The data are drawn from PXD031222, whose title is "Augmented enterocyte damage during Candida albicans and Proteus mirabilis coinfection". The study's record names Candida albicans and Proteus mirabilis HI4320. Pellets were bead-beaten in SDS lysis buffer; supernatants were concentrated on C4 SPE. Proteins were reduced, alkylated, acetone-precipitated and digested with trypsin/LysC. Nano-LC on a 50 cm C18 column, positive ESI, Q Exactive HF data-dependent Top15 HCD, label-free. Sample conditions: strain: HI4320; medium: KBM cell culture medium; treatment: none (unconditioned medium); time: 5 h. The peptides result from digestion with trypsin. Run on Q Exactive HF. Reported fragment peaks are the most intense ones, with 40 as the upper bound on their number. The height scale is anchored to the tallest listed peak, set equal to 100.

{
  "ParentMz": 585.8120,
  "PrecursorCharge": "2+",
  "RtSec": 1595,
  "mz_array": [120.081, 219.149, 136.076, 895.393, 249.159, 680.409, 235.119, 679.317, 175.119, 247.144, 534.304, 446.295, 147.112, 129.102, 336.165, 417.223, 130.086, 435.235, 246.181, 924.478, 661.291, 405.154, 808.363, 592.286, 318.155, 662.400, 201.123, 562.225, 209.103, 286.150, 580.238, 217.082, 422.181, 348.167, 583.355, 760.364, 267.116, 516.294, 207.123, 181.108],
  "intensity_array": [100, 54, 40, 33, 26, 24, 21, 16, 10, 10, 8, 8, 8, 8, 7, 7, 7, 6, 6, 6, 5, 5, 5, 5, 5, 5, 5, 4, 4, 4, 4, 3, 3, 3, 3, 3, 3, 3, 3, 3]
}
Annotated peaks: 120.081 is imm F; 129.102 is y1-18; 130.086 is y1-17; 147.112 is y1; 201.123 is internal TV; 207.123 is internal PH-28; 219.149 is a2; 235.119 is internal PH; 246.181 is y2; 247.144 is b2; 318.155 is internal PHT-18; 336.165 is internal PHT; 435.235 is internal PHTV; 446.295 is y4; 534.304 is internal PHTVV; 583.355 is y5; 662.400 is y6-18; 680.409 is y6; 808.363 is b7-18; 924.478 is y8
Best hit: FVEDPHTVVK
ID confidence: confident, 99%
PTMs: none | Matched intensity: 61% | Bond coverage: 6 of 9 | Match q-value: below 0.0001 | Species: Proteus mirabilis | Residues the ladder does not order: F1-V2, E3-D4, T7-V8
Apparently also in the isolation window: YISESGIC(cam)SR (2+), giving 175.119 is y1; 422.181 is y3; 592.286 is y5; 679.317 is y6; 895.393 is y8